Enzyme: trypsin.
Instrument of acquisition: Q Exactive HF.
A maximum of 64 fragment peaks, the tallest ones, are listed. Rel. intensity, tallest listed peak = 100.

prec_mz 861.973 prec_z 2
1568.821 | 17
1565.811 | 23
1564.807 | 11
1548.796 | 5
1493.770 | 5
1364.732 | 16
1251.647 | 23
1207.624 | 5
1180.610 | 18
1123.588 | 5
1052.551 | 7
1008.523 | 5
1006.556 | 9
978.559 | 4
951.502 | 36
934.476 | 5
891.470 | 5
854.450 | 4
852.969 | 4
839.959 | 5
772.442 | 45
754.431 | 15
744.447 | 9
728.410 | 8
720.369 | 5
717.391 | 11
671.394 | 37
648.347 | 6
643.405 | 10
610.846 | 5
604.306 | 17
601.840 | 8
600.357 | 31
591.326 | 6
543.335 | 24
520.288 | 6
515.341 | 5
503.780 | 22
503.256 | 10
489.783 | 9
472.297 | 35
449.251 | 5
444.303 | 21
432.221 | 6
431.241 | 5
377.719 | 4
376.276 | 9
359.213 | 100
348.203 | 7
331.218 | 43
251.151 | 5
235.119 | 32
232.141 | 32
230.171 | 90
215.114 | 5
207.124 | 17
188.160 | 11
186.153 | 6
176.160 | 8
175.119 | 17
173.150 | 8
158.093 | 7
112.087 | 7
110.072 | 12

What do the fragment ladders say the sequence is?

With a charge of 2+, the precursor at m/z 861.973 amounts to 1721.931 Da as a neutral molecule.

y series | from C-terminus | start H2O + H+ (19.018):
y1 175.119: +156.101 = R
y2 232.141: +57.022 = G
y4 432.221: +200.080 = a gap consistent with A + E
y5 503.256: +71.035 = A
y6 604.306: +101.050 = T
y7 717.391: +113.085 = L/I
y8 854.450: +137.059 = H
y9 951.502: +97.052 = P
y10 1052.551: +101.049 = T
y11 1123.588: +71.037 = A
y12 1180.610: +57.022 = G
y13 1251.647: +71.037 = A
y14 1364.732: +113.085 = L/I
Final y -> MH+: 358.21 = E with the terminal +229.16

Series: b; read from: N-terminus; start: a proton (1.007):
b1 359.213: +358.206 = E with the terminal +229.16
b2 472.297: +113.084 = L/I
b3 543.335: +71.038 = A
b4 600.357: +57.022 = G
b5 671.394: +71.037 = A
b6 772.442: +101.048 = T
b8 1006.556: +234.114 = a gap consistent with A + Y, or F + S, or H + P

Partial sequence: [TMT6plex]-ELAGATPHLTA[200.080 Da]GR. L is written for L/I.

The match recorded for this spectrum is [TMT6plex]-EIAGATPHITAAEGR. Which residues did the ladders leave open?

200.080 Da is AE, whose residues add up to 200.080.
The whole peptide comes to 1721.926 Da, against 1721.931 measured.

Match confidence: confident
Peak labels: 110.072 -> imm H | 112.087 -> imm R-NH3 | 158.093 -> y1-NH3 | 175.119 -> y1 | 207.124 -> int(PH-CO) | 215.114 -> y2-NH3 | 230.171 -> whole tag | 232.141 -> y2 | 235.119 -> int(PH) | 251.151 -> int(HI) | 331.218 -> a1 | 348.203 -> int(PHI) | 359.213 -> b1 | 432.221 -> y4 | 444.303 -> a2 | 449.251 -> int(TPHI) | 472.297 -> b2 | 503.256 -> y5 | 503.780 -> b8^2 | 515.341 -> a3 | 520.288 -> int(PHITA) | 543.335 -> b3 | 591.326 -> int(PHITAA) | 600.357 -> b4 | 601.840 -> b10-H2O^2 | 604.306 -> y6 | 610.846 -> b10^2 | 671.394 -> b5 | 717.391 -> y7 | 744.447 -> a6 | 754.431 -> b6-H2O | 772.442 -> b6 | 852.969 -> precursor-H2O^2 | 854.450 -> y8 | 934.476 -> y9-NH3 | 951.502 -> y9 | 978.559 -> a8 | 1006.556 -> b8 | 1052.551 -> y10 | 1123.588 -> y11 | 1180.610 -> y12 | 1251.647 -> y13 | 1364.732 -> y14